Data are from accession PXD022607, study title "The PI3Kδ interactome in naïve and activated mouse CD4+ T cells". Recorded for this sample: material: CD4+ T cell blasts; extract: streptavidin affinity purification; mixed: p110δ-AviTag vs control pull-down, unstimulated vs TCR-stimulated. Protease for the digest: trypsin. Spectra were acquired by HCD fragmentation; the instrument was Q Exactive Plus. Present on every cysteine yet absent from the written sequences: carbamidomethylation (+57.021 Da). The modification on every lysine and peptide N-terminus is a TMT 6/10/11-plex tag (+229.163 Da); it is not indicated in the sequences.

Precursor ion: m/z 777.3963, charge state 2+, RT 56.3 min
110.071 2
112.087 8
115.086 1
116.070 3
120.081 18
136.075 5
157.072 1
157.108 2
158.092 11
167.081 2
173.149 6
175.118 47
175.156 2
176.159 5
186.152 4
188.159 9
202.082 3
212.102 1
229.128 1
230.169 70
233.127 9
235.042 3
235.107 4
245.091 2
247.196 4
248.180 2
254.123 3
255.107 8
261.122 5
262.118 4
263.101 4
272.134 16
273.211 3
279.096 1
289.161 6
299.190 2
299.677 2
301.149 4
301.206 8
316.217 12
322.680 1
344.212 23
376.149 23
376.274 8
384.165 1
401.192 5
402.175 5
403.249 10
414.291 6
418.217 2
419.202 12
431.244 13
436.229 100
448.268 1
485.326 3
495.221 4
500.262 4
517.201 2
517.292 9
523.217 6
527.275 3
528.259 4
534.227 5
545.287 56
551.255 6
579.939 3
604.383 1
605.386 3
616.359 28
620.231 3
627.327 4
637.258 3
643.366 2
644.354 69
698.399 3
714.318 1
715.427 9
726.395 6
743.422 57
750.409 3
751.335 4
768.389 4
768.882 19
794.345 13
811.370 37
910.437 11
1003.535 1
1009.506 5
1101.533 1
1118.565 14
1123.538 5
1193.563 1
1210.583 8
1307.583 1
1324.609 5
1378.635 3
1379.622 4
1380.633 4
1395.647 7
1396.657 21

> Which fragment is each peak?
[(175.118, "y1"), (289.161, "y2"), (436.229, "y3"), (551.255, "y4"), (714.318, "y5"), (811.370, "y6"), (910.437, "y7"), (1009.506, "y8"), (1210.583, "y10"), (344.212, "b1"), (431.244, "b2"), (545.287, "b3"), (644.354, "b4"), (743.422, "b5"), (1003.535, "b7"), (1118.565, "b8"), (157.108, "y1-H2O"), (158.092, "y1-NH3"), (272.134, "y2-NH3"), (418.217, "y3-H2O"), (419.202, "y3-NH3"), (534.227, "y4-NH3"), (794.345, "y6-NH3"), (1193.563, "y10-NH3"), (527.275, "b3-H2O"), (528.259, "b3-NH3"), (627.327, "b4-NH3"), (726.395, "b5-NH3"), (1101.533, "b8-NH3"), (316.217, "a1"), (403.249, "a2"), (517.292, "a3"), (616.359, "a4"), (715.427, "a5"), (768.389, "p-H2O²⁺"), (768.882, "p-NH3²⁺"), (202.082, "int SN"), (233.127, "int PY-CO"), (235.107, "int DF-CO"), (261.122, "int PY"), (262.118, "int FN"), (263.101, "int DF"), (279.096, "int YD"), (301.149, "int SNV"), (376.149, "int PYD"), (523.217, "int PYDF"), (637.258, "int PYDFN"), (112.087, "Imm-R-NH3"), (120.081, "Imm-F"), (136.075, "Imm-Y"), (230.169, "whole tag")]

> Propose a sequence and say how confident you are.
1) NSNVVPYDFNR	almost certain